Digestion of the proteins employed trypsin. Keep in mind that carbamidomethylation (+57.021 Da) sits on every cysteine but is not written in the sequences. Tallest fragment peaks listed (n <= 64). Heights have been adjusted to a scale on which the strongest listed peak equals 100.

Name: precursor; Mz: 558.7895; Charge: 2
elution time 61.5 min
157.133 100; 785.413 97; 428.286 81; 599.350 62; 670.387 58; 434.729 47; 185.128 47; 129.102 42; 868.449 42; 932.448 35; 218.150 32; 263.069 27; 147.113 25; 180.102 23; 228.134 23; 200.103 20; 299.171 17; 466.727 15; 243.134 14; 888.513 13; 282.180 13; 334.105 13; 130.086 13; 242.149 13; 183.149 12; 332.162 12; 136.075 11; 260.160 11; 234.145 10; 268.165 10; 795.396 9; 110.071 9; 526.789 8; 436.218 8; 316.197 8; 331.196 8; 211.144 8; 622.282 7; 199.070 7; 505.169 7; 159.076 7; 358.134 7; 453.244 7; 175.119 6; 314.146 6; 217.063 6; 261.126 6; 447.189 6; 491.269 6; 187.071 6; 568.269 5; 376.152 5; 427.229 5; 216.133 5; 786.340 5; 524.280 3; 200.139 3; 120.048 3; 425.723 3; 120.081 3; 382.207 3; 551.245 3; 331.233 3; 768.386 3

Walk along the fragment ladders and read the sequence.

The precursor sits at m/z 558.7895 with charge 2+, so the neutral mass is 1115.564 Da.

y ladder, read from the C-terminal end, beginning with water plus a proton (19.018):
y1 147.113: +128.095 = K
y2 218.150: +71.037 = A
y3 331.233: +113.083 = L/I
y4 428.286: +97.053 = P
y6 599.350: +171.064 = perhaps G + N (order unknown)
y7 670.387: +71.037 = A
y8 785.413: +115.026 = D
y9 932.448: +147.035 = M(+15.99)
Taking the last y ion from MH+ leaves 184.12 = perhaps A + L/I (order unknown)

b ladder, starting at 1.007 for a proton, read from the N-terminus:
b2 185.128: +184.121 = perhaps A + L/I (order unknown)
b3 332.162: +147.034 = M(+15.99)
b4 447.189: +115.027 = D
b(n) 786.340: +339.151 = a gap of unknown composition
Delta mass, final b ion to full peptide (MH+ minus water): 312.22 = possibly R + R

These singly charged ions give only part of the sequence: (184.121 Da)M[+15.9949]DA(171.064 Da)PLAK. L stands for leucine or isoleucine, which have the same mass.

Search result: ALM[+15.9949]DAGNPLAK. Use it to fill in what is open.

184.121 = AL (calculated 184.121)
171.064 = GN (calculated 171.064)
The peptide's calculated mass is 1115.564 Da.

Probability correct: 99%
What each peak is:
* 129.102 = y1-H2O
* 130.086 = y1-NH3
* 147.113 = y1
* 157.133 = a2
* 159.076 = int DA-CO
* 183.149 = int PL-CO
* 185.128 = b2
* 187.071 = int DA
* 200.139 = y2-H2O
* 211.144 = int PL
* 218.150 = y2
* 261.126 = int LM[+15.9949]
* 263.069 = int M[+15.9949]D
* 268.165 = b3-CH4SO
* 282.180 = int PLA
* 331.233 = y3
* 332.162 = b3
* 334.105 = int M[+15.9949]DA
* 358.134 = int DAGN
* 376.152 = int LM[+15.9949]D
* 382.207 = int GNPL
* 428.286 = y4
* 434.729 = y9-CH4SO^2+
* 447.189 = b4
* 466.727 = y9^2+
* 526.789 = prec-CH4SO^2+
* 599.350 = y6
* 670.387 = y7
* 768.386 = y8-NH3
* 785.413 = y8
* 786.340 = b8
* 868.449 = y9-CH4SO
* 932.448 = y9